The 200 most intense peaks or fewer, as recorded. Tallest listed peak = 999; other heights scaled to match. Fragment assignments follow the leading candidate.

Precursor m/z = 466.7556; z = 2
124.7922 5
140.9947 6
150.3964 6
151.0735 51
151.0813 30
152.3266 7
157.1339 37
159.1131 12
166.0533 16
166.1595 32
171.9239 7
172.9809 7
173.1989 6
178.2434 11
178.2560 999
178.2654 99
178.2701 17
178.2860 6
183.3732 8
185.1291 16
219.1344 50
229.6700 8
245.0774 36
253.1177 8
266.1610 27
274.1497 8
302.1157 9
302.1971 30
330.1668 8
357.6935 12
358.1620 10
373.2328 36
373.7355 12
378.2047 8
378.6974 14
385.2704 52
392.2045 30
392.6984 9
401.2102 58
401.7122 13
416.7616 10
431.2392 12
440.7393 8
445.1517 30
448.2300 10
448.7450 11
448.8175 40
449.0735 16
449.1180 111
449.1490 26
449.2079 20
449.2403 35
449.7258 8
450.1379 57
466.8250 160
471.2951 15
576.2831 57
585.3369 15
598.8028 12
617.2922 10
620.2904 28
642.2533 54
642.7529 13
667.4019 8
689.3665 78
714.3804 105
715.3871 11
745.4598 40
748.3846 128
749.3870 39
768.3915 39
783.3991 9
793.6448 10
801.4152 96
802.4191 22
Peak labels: 157.1339 a2, 185.1291 b2, 219.1344 y2, 330.1668 y3-H2O, 357.6935 b7(2+), 392.2045 b8-H2O(2+), 392.6984 b8-NH3(2+), 401.2102 b8(2+), 401.7122 b8(2+) M+1, 431.2392 y8(2+), 471.2951 b5, 585.3369 b6, 620.2904 y6, 714.3804 b7, 715.3871 b7 M+1, 748.3846 y7, 749.3870 y7 M+1, 783.3991 b8-H2O, 801.4152 b8, 802.4191 b8 M+1
Possible peptides: {"ALKGTNESL": 0.99}
Formula: C39H69N11O15 | Share of listed intensity explained: 23% | Backbone bonds with an ion: 7 of 8 | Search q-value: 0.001 | Taxon: Homo sapiens | Order not fixed by the main ion series: G4-T5

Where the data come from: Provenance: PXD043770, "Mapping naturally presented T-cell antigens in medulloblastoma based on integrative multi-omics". Organism: Homo sapiens. Experimental condition: material: brain tumor tissue; clinical group: medulloblastoma; extract: HLA class I immunoprecipitation (W6/32). Which protease was used? None; the peptides were measured undigested. The peptide ions were fragmented by CID; the mass spectrometer was Orbitrap Fusion Lumos.